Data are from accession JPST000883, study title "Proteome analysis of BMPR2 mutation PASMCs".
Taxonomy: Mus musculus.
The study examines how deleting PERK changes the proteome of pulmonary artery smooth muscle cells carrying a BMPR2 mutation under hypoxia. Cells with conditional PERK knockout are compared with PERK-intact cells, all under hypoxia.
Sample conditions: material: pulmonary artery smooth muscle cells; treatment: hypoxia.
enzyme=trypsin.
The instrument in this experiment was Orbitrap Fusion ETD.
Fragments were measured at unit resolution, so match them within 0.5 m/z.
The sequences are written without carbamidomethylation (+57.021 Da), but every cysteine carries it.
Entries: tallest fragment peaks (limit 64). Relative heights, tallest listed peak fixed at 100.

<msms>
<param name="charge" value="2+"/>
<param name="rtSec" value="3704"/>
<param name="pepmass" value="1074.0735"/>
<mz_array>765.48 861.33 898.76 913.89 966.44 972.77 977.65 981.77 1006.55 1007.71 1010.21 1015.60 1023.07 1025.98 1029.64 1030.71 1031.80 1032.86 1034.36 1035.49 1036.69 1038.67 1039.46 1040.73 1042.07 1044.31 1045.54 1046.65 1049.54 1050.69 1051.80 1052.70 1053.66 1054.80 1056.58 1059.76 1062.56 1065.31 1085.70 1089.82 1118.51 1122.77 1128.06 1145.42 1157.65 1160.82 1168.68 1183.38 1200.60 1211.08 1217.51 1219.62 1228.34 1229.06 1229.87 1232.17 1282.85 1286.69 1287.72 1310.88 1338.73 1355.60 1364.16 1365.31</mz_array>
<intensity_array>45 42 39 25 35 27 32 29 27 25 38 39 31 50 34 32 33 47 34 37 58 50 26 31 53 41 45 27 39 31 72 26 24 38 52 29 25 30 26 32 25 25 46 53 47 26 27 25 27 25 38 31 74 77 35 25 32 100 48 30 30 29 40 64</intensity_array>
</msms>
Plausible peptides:
1) KAMEGAGTDEKTLIEILATR: 90%
Mods: none; Elemental formula: C91H159N25O32S; Calculated mass: 2146.1304 Da; Mass error: +1.0 ppm; Share of listed intensity explained: 16%; Backbone bonds with an ion: 5 of 19; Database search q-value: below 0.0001; Neutral mass: 2146.132 Da
Ion assignments:
ion	m/z
y(9)	1029.64
y(10)	1157.65
y(11)	1286.69
y(19)++	1010.21
b(9)	861.33
b(11)	1118.51
b(12)	1219.62
prec-H2O++	1065.31
y(11) iso1	1287.72